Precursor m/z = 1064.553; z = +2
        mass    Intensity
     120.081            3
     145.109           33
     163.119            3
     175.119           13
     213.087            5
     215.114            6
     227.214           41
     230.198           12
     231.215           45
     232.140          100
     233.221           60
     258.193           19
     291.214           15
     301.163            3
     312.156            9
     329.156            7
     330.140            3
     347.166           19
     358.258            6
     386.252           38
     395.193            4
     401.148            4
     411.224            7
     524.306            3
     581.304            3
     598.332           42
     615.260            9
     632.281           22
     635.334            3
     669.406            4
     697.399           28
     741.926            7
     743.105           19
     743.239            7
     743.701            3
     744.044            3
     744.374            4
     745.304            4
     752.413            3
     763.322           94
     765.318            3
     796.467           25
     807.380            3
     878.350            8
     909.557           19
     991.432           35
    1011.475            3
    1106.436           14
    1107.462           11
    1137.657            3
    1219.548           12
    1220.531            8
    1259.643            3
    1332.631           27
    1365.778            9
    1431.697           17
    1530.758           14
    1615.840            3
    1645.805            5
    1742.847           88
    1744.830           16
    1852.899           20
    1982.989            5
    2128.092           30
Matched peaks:
- 175.119: y1
- 232.140: y2
- 347.166: y3
- 632.281: y6
- 763.322: y7
- 878.350: y8
- 991.432: y9
- 1219.548: y11
- 1332.631: y12
- 1431.697: y13
- 1530.758: y14
- 1645.805: y15
- 1742.847: y16
- 258.193: b1
- 386.252: b2
- 598.332: b4
- 697.399: b5
- 796.467: b6
- 909.557: b7
- 1137.657: b9
- 1365.778: b11
- 215.114: y2-17
- 329.156: y3-18
- 330.140: y3-17
- 615.260: y6-17
- 1852.899: y17-18
- 581.304: b4-17
- 230.198: a1
- 358.258: a2
- 669.406: a5
- 2128.092: parent
- 213.087: internal PD
- 312.156: internal PDV
- 401.148: internal DMPG
- 411.224: internal PDVV
- 524.306: internal PDVVL
- 145.109: whole tag
Proposed sequence: [+144.1021]-LQPDVVLLDLDMPGMN[+0.9840]GR - secure
Mods: an iTRAQ 4-plex tag on the N-terminus and deamidation on N16; Calculated mass: 2127.0826 Da; Bond coverage: 14 of 17; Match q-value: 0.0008; Precursor neutral mass: 2127.091 Da

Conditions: Sample: Neisseria gonorrhoeae. The sample: material: cells; medium: GC agar; time: 20 h growth; extract: whole-cell lysate, tryptic peptides; itraq channels: reference strain ATCC 49226 (114) and three cephalosporin-resistant clinical isolates (115, 116, 117). The protein sample was treated with trypsin for digestion. Mass spectrometer used: Q Exactive.